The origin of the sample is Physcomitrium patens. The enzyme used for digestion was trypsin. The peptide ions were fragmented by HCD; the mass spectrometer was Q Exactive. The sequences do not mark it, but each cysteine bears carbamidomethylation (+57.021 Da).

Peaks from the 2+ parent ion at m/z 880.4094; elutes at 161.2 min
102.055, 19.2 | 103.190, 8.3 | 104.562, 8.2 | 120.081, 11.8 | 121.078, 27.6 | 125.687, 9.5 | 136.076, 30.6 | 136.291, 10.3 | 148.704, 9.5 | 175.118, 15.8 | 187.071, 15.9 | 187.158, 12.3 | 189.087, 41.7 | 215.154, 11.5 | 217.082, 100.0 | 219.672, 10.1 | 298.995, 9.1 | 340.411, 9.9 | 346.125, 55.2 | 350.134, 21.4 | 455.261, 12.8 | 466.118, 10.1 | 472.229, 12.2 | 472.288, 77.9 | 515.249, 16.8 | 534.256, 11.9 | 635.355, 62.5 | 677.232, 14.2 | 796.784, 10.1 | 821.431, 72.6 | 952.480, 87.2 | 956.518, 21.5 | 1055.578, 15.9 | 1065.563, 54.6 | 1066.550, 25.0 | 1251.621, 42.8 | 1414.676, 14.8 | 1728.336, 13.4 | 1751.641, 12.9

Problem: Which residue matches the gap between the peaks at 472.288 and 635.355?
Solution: A residue mass of 163.063, that of tyrosine (Y), matches the observed gap of 163.067.

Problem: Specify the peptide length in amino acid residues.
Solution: 14 residues in total.

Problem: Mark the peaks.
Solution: y(1) (175.118) | y(4) (472.288) | y(5) (635.355) | y(6) (821.431) | y(7) (952.480) | y(8) (1065.563) | y(10) (1251.621) | y(11) (1414.676) | b(2) (217.082) | b(3) (346.125) | y(4)-NH3 (455.261) | b(6)-H2O (677.232) | a(2) (189.087) | internal GE (187.071) | internal EYG (350.134) | imm E (102.055) | imm Y (136.076)

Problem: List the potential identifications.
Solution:
1. SEEYGEIMWYPSLR, probability 0.90

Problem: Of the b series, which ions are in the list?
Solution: b2 and b3.

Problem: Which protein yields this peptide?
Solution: L-gulonolactone oxidase (LOC112280369, A0A2K1KXQ7), residues 273 to 286.

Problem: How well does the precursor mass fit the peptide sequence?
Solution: Using the theoretical m/z of 880.4034, one obtains an error of +6.8 ppm.

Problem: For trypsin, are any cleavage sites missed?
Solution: No site was missed.